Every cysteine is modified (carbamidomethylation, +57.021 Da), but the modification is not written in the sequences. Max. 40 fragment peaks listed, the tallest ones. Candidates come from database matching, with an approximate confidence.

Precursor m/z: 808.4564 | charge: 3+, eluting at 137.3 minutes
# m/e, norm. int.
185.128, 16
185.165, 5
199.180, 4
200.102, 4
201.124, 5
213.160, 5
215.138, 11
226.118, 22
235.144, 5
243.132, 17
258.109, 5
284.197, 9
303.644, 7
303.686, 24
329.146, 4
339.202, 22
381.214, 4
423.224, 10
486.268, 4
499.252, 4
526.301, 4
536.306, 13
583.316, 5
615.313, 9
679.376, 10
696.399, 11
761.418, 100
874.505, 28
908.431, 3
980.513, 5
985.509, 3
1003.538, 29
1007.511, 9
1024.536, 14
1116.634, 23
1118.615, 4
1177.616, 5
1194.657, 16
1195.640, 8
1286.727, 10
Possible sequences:
- ALVNQGIAQELGIIEIPQLFEK	confident
Formula: C111H183N27O33
Bond coverage: 14 of 21
From protein: L-lactate dehydrogenase (ldh, P26283)
Organism: Streptococcus mutans
Residues the ladder does not order: A1-L2, N4-Q5, A8-E10, P17-Q18, F20-K22
Marked peaks:
- 761.418: y(6)
- 1003.538: y(8)
- 874.505: y(7)
- 1116.634: y(9)
- 339.202: IPQ internal
- 226.118: PQ internal
- 243.132: EL internal
- 1194.657: b(12)
- 185.128: b(2)
- 1024.536: b(10)
- 536.306: y(4)
- 696.399: b(7)
- 215.138: EL-CO internal
- 1286.727: y(11)
- 423.224: y(3)
- 679.376: b(7)-NH3
- 284.197: b(3)
- 615.313: PQLFE internal
- 1007.511: b(10)-NH3
- 258.109: QE internal
- 185.165: LV-CO internal
- 583.316: b(6)
- 1177.616: b(12)-NH3
- 213.160: LV internal
- 526.301: b(5)
- 381.214: y(6)++
- 329.146: AQE internal
- 200.102: AQ internal
- 486.268: PQLF internal

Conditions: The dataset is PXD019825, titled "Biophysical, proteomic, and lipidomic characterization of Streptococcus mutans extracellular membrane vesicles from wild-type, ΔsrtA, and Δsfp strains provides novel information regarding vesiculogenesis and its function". Species sampled: Streptococcus mutans serotype C. Conditions of this sample: material: cytoplasmic membrane; medium: Terleckyj defined medium; genotype: wild type. Digest: trypsin. Spectra from Q Exactive HF.